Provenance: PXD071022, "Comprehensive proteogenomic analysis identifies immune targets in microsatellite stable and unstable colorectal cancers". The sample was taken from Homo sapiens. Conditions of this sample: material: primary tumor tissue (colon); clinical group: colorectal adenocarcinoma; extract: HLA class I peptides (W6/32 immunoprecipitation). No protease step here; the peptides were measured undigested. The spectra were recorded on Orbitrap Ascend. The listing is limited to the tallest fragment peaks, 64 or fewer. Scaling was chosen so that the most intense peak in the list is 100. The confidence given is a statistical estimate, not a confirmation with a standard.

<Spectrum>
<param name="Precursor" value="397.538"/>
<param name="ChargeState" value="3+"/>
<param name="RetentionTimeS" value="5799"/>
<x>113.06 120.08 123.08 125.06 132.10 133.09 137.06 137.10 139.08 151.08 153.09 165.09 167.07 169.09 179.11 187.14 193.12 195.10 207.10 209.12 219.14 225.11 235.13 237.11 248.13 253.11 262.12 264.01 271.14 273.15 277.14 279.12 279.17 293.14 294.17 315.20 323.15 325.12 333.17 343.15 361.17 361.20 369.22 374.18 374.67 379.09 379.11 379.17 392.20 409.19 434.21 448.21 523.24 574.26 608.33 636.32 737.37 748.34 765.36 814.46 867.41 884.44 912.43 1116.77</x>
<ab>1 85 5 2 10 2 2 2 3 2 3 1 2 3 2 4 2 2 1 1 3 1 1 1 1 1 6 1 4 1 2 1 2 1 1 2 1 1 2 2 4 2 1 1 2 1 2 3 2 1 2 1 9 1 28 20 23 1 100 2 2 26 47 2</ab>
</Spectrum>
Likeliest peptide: HRDNLEFFL [0.99]
Formula: C55H79N15O15 | Explained intensity: 81% | Bond coverage: 7 of 8 | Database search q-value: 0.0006 | Source protein: Fatty acid synthase (FASN, P49327) | Observed mass: 1189.592 Da | Stretches of unproven order: H1-R2
Interpreted peaks: 120.08 is immonium F; 132.10 is y1; 139.08 is b2-NH3(2+); 262.12 is b4(2+); 277.14 is b2-NH3; 279.17 is y2; 294.17 is b2; 374.18 is b6-H2O(2+); 374.67 is b6-NH3(2+); 409.19 is b3; 448.21 is b7-NH3(2+); 523.24 is b4; 608.33 is a5; 636.32 is b5; 737.37 is a6; 748.34 is b6-NH3; 765.36 is b6; 884.44 is a7; 912.43 is b7